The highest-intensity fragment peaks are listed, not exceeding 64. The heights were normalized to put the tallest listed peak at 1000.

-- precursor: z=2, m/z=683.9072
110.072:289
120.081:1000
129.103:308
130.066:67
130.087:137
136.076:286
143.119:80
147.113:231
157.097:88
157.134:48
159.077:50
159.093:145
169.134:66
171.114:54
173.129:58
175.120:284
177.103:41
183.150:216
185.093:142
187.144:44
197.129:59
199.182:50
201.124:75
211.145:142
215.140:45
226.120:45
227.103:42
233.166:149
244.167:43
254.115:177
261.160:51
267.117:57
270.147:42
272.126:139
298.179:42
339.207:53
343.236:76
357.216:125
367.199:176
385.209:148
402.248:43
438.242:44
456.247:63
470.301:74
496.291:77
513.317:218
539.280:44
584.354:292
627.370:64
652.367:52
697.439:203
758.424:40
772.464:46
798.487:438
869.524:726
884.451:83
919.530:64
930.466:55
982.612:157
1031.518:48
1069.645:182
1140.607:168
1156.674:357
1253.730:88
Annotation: 157.097 is int. PS-CO; 173.129 is int. SI-CO; 175.120 is y1; 183.150 is a2; 185.093 is int. PS; 187.144 is int. TL-CO; 197.129 is int. TL-H2O; 201.124 is int. SI; 211.145 is b2; 215.140 is int. TL; 226.120 is int. PQ; 254.115 is int. PSS-H2O; 272.126 is int. PSS; 298.179 is b3; 339.207 is int. PQL; 357.216 is a4; 367.199 is b4-H2O; 385.209 is b4; 456.247 is int. PSSIA; 496.291 is y4-NH3; 513.317 is y4; 584.354 is y5; 627.370 is y12(2+); 652.367 is b7-H2O; 697.439 is y6; 798.487 is y7; 869.524 is y8; 982.612 is y9; 1069.645 is y10; 1156.674 is y11; 1253.730 is y12
Likeliest peptide: IPSSIATLAPQLR
How sure: secure, 99%
Elemental formula: C61H107N17O18; Monoisotopic mass: 1365.7980 Da; Precursor mass error: +1.4 ppm; Matched intensity: 55%; Bonds covered: 10 of 12; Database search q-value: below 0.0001; Neutral mass: 1365.800 Da; Order taken from the database: P10-L12
Further peaks fit a co-eluting peptide: KPSAVTANDFVFSGLATPVK, charge 3, m/z 683.71; its peaks: 147.113 is y1; 343.236 is y3; 772.464 is y8; 884.451 is b9; 919.530 is y9; 1031.518 is b10

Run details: Proteins were cut into peptides with trypsin. Ions fragmented via HCD.